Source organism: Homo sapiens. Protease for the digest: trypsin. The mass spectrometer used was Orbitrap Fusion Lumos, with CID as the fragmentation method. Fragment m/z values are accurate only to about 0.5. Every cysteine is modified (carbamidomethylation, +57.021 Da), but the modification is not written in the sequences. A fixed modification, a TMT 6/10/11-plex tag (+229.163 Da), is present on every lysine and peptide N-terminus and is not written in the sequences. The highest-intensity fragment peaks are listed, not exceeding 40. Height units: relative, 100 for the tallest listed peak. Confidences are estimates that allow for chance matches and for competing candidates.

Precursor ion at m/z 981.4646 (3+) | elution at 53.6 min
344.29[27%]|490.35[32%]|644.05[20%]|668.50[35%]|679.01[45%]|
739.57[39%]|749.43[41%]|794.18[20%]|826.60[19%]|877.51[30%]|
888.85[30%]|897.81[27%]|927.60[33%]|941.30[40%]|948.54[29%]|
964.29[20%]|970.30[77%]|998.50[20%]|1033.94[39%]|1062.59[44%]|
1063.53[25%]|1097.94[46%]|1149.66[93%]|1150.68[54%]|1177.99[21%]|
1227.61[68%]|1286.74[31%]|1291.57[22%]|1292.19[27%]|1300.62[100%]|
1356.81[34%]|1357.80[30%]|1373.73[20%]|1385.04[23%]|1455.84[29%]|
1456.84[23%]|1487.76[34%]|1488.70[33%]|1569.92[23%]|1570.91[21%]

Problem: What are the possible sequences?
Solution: NPQVASTWNEVNSHSNAQCVSNNR 99%

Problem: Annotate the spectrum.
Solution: y4 (490.35), y6 (749.43), y7 (877.51), y8 (948.54), y9 (1062.59), y10 (1149.66), y11 (1286.74), y11^2 (644.05), y12 (1373.73), y13 (1487.76), y14^2 (794.18), b1 (344.29), b4 (668.50), b5 (739.57), b6 (826.60), b7 (927.60), b10 (1356.81), b11 (1455.84), b12 (1569.92), b14^2 (897.81), b15^2 (941.30), b17^2 (1033.94), b18^2 (1097.94), b19^2 (1177.99), b23^2 (1385.04), b14-H2O^2 or b14-NH3^2 (888.85), y9+i (1063.53), y10+i (1150.68), b10+i (1357.80), b11+i (1456.84), y13+i (1488.70), b12+i (1570.91)

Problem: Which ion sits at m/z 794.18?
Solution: The peak at m/z 794.18 is assigned to y14^2, which represents the last 14 residues (VNSHSNAQCVSNNR), charge 2+.